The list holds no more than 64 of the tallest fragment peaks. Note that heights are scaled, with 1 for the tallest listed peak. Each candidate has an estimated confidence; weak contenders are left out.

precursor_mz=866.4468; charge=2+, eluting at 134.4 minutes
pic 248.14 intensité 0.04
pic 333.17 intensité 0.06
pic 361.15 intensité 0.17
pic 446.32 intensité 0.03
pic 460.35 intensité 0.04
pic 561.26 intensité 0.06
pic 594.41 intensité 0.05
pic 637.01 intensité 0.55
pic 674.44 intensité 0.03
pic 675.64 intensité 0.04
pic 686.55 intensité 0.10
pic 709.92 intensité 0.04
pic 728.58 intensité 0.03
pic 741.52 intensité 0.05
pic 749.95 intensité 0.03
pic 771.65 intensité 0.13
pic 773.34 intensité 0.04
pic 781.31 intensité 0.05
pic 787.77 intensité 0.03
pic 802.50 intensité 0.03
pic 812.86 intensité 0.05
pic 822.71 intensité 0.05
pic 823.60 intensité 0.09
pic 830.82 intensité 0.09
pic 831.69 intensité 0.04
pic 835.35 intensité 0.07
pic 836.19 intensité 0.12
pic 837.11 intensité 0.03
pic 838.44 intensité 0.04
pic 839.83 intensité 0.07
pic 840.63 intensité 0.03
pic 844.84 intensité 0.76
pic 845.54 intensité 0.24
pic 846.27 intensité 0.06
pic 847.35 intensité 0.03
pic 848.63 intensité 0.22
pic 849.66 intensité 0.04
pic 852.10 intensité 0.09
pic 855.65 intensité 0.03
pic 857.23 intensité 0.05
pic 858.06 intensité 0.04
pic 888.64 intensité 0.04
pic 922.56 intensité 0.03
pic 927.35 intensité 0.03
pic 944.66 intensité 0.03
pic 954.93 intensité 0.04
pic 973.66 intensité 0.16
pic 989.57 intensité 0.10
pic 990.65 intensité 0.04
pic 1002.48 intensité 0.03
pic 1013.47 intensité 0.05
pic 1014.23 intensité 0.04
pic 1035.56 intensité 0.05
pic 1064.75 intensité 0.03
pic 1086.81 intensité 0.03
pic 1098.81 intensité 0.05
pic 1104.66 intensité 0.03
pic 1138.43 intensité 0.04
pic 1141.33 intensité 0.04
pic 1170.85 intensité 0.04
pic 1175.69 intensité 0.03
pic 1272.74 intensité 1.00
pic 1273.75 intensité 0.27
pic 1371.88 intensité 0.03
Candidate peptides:
1. (+43.01)-FGLVPADTFFYQKR (prob. 90%)
Molecular formula: C83H118N20O21
Calculated mass: 1730.8780 Da
Precursor mass error: +0.6 ppm
Share of listed intensity explained: 48%
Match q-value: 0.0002
Taxon: Bacillus subtilis
Interpreted peaks:
pic 248.14 intensité 0.04 "b2"
pic 333.17 intensité 0.06 "a3"
pic 361.15 intensité 0.17 "b3"
pic 446.32 intensité 0.03 "n/a"
pic 460.35 intensité 0.04 "b4"
pic 561.26 intensité 0.06 "n/a"
pic 594.41 intensité 0.05 "y4"
pic 637.01 intensité 0.55 "y10^2"
pic 674.44 intensité 0.03 "n/a"
pic 675.64 intensité 0.04 "n/a"
pic 686.55 intensité 0.10 "y11^2"
pic 709.92 intensité 0.04 "n/a"
pic 728.58 intensité 0.03 "n/a"
pic 741.52 intensité 0.05 "y5"
pic 749.95 intensité 0.03 "n/a"
pic 771.65 intensité 0.13 "y13^2"
pic 773.34 intensité 0.04 "n/a"
pic 781.31 intensité 0.05 "n/a"
pic 787.77 intensité 0.03 "n/a"
pic 802.50 intensité 0.03 "n/a"
pic 812.86 intensité 0.05 "n/a"
pic 822.71 intensité 0.05 "n/a"
pic 823.60 intensité 0.09 "n/a"
pic 830.82 intensité 0.09 "n/a"
pic 831.69 intensité 0.04 "n/a"
pic 835.35 intensité 0.07 "n/a"
pic 836.19 intensité 0.12 "n/a"
pic 837.11 intensité 0.03 "n/a"
pic 838.44 intensité 0.04 "n/a"
pic 839.83 intensité 0.07 "n/a"
pic 840.63 intensité 0.03 "n/a"
pic 844.84 intensité 0.76 "n/a"
pic 845.54 intensité 0.24 "n/a"
pic 846.27 intensité 0.06 "n/a"
pic 847.35 intensité 0.03 "n/a"
pic 848.63 intensité 0.22 "n/a"
pic 849.66 intensité 0.04 "n/a"
pic 852.10 intensité 0.09 "n/a"
pic 855.65 intensité 0.03 "n/a"
pic 857.23 intensité 0.05 "n/a"
pic 858.06 intensité 0.04 "n/a"
pic 888.64 intensité 0.04 "y6"
pic 922.56 intensité 0.03 "n/a"
pic 927.35 intensité 0.03 "n/a"
pic 944.66 intensité 0.03 "n/a"
pic 954.93 intensité 0.04 "n/a"
pic 973.66 intensité 0.16 "b9-H2O"
pic 989.57 intensité 0.10 "y7"
pic 990.65 intensité 0.04 "y7 M+1"
pic 1002.48 intensité 0.03 "n/a"
pic 1013.47 intensité 0.05 "n/a"
pic 1014.23 intensité 0.04 "n/a"
pic 1035.56 intensité 0.05 "n/a"
pic 1064.75 intensité 0.03 "n/a"
pic 1086.81 intensité 0.03 "n/a"
pic 1098.81 intensité 0.05 "n/a"
pic 1104.66 intensité 0.03 "y8"
pic 1138.43 intensité 0.04 "n/a"
pic 1141.33 intensité 0.04 "n/a"
pic 1170.85 intensité 0.04 "n/a"
pic 1175.69 intensité 0.03 "y9"
pic 1272.74 intensité 1.00 "y10"
pic 1273.75 intensité 0.27 "y10 M+1"
pic 1371.88 intensité 0.03 "y11"

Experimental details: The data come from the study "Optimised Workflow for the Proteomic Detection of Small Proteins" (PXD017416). Sampled organism(s): Bacillus subtilis subsp. subtilis str. 168. Recorded for this sample: strain: 168 trp+; material: cells; extract: Lys-C digest; method: LTQ Orbitrap Elite, CID. Frag. method: CID. MS2 resolution: low (0.5 m/z tolerance).